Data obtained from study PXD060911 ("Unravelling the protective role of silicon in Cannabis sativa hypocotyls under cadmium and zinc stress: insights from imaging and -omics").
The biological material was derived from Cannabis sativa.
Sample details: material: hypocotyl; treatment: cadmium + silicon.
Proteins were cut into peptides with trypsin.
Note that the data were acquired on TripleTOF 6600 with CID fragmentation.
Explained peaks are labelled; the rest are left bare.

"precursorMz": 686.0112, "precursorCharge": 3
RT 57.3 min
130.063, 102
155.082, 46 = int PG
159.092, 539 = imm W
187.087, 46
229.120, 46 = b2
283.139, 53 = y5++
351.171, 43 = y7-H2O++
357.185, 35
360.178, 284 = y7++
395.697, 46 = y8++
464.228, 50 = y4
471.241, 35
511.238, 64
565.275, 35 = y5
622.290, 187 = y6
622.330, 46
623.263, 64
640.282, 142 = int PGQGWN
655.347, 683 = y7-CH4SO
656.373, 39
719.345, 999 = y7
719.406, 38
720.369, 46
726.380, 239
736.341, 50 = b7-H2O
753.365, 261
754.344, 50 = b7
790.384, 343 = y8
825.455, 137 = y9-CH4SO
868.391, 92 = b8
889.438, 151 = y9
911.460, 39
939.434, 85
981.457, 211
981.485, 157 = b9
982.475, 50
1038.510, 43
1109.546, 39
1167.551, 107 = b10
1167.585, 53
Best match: LDPGQGWNLWVAPGTAM(ox)AR (near certain, 99%)
Modified residues: oxidation on M17
Formula: C92H138N26O26S
Intensity explained: 73%